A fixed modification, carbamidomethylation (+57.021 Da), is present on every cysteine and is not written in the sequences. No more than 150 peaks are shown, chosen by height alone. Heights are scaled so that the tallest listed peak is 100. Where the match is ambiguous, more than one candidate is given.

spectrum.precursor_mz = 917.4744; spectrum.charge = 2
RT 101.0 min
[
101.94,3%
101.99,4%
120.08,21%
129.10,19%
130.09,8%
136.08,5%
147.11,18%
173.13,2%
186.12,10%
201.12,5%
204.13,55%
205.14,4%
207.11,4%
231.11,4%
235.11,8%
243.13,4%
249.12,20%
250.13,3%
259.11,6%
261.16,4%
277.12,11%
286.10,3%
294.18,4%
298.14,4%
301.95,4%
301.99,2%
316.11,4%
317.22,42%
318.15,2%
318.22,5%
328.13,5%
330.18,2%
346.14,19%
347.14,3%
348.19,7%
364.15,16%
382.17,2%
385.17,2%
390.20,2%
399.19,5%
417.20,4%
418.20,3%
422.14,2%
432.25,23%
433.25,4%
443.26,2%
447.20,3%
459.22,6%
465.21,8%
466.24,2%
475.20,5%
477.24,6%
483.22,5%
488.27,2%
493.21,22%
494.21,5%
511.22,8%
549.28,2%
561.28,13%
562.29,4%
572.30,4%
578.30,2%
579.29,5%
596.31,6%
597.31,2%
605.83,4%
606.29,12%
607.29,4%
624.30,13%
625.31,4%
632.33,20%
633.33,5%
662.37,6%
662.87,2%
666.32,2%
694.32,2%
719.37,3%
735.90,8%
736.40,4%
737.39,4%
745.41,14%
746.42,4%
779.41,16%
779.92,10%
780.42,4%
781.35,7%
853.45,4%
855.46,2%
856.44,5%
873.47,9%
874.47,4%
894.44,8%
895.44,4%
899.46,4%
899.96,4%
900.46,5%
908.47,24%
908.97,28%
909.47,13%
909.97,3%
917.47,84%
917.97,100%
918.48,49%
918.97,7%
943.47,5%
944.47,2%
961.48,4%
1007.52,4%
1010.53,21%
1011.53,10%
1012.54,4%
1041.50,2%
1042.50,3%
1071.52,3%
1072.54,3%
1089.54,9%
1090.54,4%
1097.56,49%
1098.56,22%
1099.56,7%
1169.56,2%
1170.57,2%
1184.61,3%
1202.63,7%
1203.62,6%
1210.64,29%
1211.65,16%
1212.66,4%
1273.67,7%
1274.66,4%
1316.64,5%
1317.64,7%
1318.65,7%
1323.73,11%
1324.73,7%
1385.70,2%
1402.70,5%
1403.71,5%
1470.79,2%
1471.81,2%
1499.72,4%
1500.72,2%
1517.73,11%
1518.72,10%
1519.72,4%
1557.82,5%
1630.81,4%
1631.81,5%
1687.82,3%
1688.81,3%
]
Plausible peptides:
1. EFSFLLSHQLAEDLGK (high, 99%)
Explained intensity: 84% | Cleavages seen: 14 of 15 | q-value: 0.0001 | Precursor neutral mass: 1832.934 Da
Fragment annotation: 120.08 -> Imm-F, 129.10 -> y1-H2O, 130.09 -> y1-NH3, 147.11 -> y1, 173.13 -> LS-CO internal, 186.12 -> y2-H2O, 201.12 -> LS internal, 204.13 -> y2, 205.14 -> y2+i, 207.11 -> FS-CO internal, 235.11 -> FS internal, 249.12 -> a2, 250.13 -> a2+i, 259.11 -> b2-H2O, 261.16 -> FL internal, 277.12 -> b2, 316.11 -> AED internal, 317.22 -> y3, 318.22 -> y3+i, 330.18 -> SFL-H2O internal, 346.14 -> b3-H2O, 347.14 -> b3-H2O+i, 348.19 -> SFL internal, 364.15 -> b3, 382.17 -> FSF internal, 432.25 -> y4, 483.22 -> a4, 493.21 -> b4-H2O, 494.21 -> b4-H2O+i, 511.22 -> b4, 549.28 -> y10^2, 561.28 -> y5, 596.31 -> a5, 597.31 -> a5+i, 605.83 -> y11^2, 606.29 -> b5-H2O, 607.29 -> b5-H2O+i, 624.30 -> b5, 625.31 -> b5+i, 632.33 -> y6, 633.33 -> y6+i, 662.37 -> y12^2, 662.87 -> y12^2+i, 719.37 -> b6-H2O, 735.90 -> y13^2, 736.40 -> y13^2+i, 737.39 -> b6, 745.41 -> y7, 746.42 -> y7+i, 779.41 -> y14^2, 779.92 -> y14^2+i, 780.42 -> y14^2+2i, 855.46 -> y8-H2O, 856.44 -> y8-NH3, 873.47 -> y8, 874.47 -> y8+i, 908.47 -> precursor-H2O^2, 908.97 -> precursor-H2O^2+i, 909.47 -> precursor-H2O^2+2i, 909.97 -> precursor-H2O^2+3i, 917.47 -> precursor^2, 917.97 -> precursor^2+i, 918.48 -> precursor^2+2i, 943.47 -> b8-H2O, 961.48 -> b8, 1010.53 -> y9, 1011.53 -> y9+i, 1012.54 -> y9+2i, 1071.52 -> b9-H2O, 1089.54 -> b9, 1090.54 -> b9+i, 1097.56 -> y10, 1098.56 -> y10+i, 1099.56 -> y10+2i, 1184.61 -> b10-H2O, 1202.63 -> b10, 1210.64 -> y11, 1211.65 -> y11+i, 1212.66 -> y11+2i, 1273.67 -> b11, 1274.66 -> b11+i, 1323.73 -> y12, 1324.73 -> y12+i, 1402.70 -> b12, 1403.71 -> b12+i, 1470.79 -> y13, 1499.72 -> b13-H2O, 1500.72 -> b13-H2O+i, 1517.73 -> b13, 1557.82 -> y14, 1630.81 -> b14, 1631.81 -> b14+i, 1687.82 -> b15, 1688.81 -> b15+i

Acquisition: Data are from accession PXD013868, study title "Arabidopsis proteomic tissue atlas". This one is from Arabidopsis thaliana. Sample details: strain: Columbia-0; genotype: wild type. Proteolytic enzyme: trypsin. Which instrument and fragmentation? Q Exactive HF and HCD.